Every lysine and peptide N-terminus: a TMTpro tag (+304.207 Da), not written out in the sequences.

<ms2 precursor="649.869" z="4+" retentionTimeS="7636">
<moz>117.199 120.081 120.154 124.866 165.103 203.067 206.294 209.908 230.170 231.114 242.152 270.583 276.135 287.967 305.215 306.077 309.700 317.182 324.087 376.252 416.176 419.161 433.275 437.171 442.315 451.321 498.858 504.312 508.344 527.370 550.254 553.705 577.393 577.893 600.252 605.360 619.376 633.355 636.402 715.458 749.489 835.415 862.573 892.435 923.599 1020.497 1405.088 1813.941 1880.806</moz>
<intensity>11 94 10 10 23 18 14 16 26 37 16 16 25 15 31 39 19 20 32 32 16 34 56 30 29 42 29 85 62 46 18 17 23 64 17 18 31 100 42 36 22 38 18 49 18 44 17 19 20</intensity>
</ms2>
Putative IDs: {"AGAESDGQFQFTGIKK": "99%"}
Modified residues: only the fixed ones
Chemical formula: C98[13C]21H189N23[15N]6O34
Share of listed intensity explained: 54%
Organism: Mus musculus
Order taken from the database: S5-D6, Q10-F11
Assigned peaks: 120.081 is Imm-F, 203.067 is int(SD), 276.135 is int(QF), 305.215 is tag ion, 376.252 is b1, 433.275 is b2, 442.315 is y2^2, 451.321 is y1, 498.858 is y3^2, 504.312 is b3, 527.370 is y4^2, 577.893 is y5^2, 605.360 is a4, 633.355 is b4, 715.458 is y7^2, 835.415 is b6, 892.435 is b7, 1020.497 is b8

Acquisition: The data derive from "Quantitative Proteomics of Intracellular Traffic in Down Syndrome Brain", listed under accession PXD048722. The analysed material came from Mus musculus. Cortex synaptic (Triton-insoluble) fraction; urea/thiourea extraction, barocycler trypsin digestion, TMTpro 16plex labelling, high-pH reversed-phase fractionation with concatenation; nanoLC C18 on Orbitrap Eclipse with FAIMS (CV -45/-60/-75), HCD MS2. Experimental condition: strain: Ts65Dn x B6C3F1 offspring; material: cerebral cortex synaptic fraction; extract: Triton-insoluble synaptic fraction. Protease for the digest: trypsin.